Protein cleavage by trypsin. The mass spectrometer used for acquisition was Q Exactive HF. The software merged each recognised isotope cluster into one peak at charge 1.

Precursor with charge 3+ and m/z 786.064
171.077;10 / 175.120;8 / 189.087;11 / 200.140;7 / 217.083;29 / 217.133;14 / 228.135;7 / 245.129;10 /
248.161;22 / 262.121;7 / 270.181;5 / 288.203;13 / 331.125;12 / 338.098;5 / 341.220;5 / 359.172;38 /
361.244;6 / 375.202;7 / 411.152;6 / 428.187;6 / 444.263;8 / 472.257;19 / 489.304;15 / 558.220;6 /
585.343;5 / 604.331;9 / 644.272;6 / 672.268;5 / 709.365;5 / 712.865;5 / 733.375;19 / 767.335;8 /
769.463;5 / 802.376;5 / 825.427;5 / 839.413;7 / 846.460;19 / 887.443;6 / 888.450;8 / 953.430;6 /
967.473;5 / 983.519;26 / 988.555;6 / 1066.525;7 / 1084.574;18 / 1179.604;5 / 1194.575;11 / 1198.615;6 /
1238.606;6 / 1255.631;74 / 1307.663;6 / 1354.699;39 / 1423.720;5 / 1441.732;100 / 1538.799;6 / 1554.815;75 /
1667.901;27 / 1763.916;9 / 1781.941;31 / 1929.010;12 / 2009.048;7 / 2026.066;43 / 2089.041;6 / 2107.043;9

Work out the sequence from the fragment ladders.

For the precursor at m/z 786.064 in charge state 3+, the neutral mass is 2355.170 Da.

y series, read from the C-terminus, beginning at water plus a proton (19.018):
y2 248.161: +229.143 = maybe K + T; order not shown
y3 361.244: +113.083 = L/I
y4 489.304: +128.060 = Q
y5 604.331: +115.027 = D
y6 733.375: +129.044 = E
y7 846.460: +113.085 = L/I
y8 983.519: +137.059 = H
y9 1084.574: +101.055 = T
y10 1198.615: +114.041 = N
y11 1255.631: +57.016 = G
y12 1354.699: +99.068 = V
y13 1441.732: +87.033 = S
y14 1554.815: +113.083 = L/I
y15 1667.901: +113.086 = L/I
y16 1781.941: +114.040 = N
y17 1929.010: +147.069 = F
y18 2026.066: +97.056 = P
The last y ion falls 330.11 short of MH+, which corresponds to a stretch that the mass alone does not identify

b series, N-terminal residue first, counted from a proton (1.007):
b2 217.083: +216.076 = maybe D + T, or E + S; order not shown
b3 331.125: +114.042 = N
b ion 802.376: +471.251 = a stretch that the mass alone does not identify

Sequence with mass gaps: [216.076]NPFNLLSVGNTHLEDQL[229.143]. L is written for L/I.

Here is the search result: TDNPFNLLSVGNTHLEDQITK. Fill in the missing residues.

Gap 216.076 -> TD (216.075)
Gap 229.143 -> TK (229.143)
Whole peptide: calculated 2355.171 Da, measured 2355.170.

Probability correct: 0.99
Assignments: 248.161: y2; 361.244: y3; 489.304: y4; 604.331: y5; 733.375: y6; 846.460: y7; 983.519: y8; 1084.574: y9; 1198.615: y10; 1255.631: y11; 1354.699: y12; 1441.732: y13; 1554.815: y14; 1667.901: y15; 1781.941: y16; 1929.010: y17; 2026.066: y18; 217.083: b2; 331.125: b3; 802.376: b7; 1238.606: y11-NH3; 1423.720: y13-H2O; 2009.048: y18-NH3; 411.152: b4-NH3; 558.220: b5-NH3; 672.268: b6-NH3; 189.087: a2; 200.140: internal-NL-CO; 217.133: internal-PF-CO; 228.135: internal-NL; 245.129: internal-PF; 262.121: internal-FN; 341.220: internal-NLL; 359.172: internal-NPF; 375.202: internal-FNL; 472.257: internal-PFNL; 585.343: internal-PFNLL